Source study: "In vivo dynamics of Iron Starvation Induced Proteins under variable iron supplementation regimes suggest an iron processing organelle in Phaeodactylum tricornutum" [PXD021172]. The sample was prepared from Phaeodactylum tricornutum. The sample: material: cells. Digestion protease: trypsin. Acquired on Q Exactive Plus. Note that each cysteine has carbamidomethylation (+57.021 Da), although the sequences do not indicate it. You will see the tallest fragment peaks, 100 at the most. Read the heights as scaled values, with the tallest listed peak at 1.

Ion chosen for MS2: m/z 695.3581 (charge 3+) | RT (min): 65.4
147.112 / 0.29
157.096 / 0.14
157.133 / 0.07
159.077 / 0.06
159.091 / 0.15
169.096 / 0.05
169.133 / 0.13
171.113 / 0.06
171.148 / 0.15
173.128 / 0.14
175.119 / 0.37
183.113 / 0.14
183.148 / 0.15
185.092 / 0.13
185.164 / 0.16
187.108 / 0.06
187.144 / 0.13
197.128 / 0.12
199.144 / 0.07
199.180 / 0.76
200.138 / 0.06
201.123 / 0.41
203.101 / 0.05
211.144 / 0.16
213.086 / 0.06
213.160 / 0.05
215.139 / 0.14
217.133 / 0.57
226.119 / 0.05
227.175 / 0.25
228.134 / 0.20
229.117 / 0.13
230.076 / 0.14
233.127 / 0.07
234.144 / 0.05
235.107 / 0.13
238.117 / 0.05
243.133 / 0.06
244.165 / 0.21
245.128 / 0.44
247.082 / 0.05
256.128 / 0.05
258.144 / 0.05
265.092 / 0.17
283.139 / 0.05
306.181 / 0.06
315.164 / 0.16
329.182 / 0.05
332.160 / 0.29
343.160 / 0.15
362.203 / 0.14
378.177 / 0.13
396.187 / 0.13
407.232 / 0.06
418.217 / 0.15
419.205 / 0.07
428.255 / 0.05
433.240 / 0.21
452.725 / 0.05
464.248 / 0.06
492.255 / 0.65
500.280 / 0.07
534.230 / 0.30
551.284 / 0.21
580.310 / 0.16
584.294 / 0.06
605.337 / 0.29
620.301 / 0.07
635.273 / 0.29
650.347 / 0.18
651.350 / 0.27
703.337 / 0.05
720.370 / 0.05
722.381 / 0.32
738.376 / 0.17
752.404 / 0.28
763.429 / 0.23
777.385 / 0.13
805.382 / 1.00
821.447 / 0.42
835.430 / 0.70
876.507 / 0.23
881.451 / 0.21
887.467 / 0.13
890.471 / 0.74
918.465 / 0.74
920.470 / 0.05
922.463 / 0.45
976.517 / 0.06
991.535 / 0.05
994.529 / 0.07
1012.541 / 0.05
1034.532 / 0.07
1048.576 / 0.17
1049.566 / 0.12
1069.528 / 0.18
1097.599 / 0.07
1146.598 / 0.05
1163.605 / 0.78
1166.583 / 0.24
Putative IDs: {"RFDDTIGLPFSPSAFAAGSK": "probable"}
Chemical formula: C95H142N24O29 | Explained intensity: 36% | Cleavages seen: 15 of 19 | Protein match: FAD-binding FR-type domain-containing protein (PTTT1_LOCUS11373, A0A8J9X4H4) | Residues: 685-704 | Protein's organism: Phaeodactylum tricornutum | Observed mass: 2083.052 Da | Residues the ladder does not order: R1-D3, I6-G7, A17-G18
Annotated peaks:
147.112: y1
234.144: y2
238.117: internal-PSA-H2O
256.128: internal-PSA
332.160: internal-PFS
343.160: internal-SPSA
362.203: y4
418.217: y9^2
419.205: b3
433.240: y5
452.725: y10-H2O^2
534.230: b4
580.310: y6
635.273: b5
651.350: y7
720.370: y8-H2O
738.376: y8
777.385: a7
805.382: b7
835.430: y9
890.471: a8
918.465: b8
922.463: y10
1069.528: y11
1166.583: y12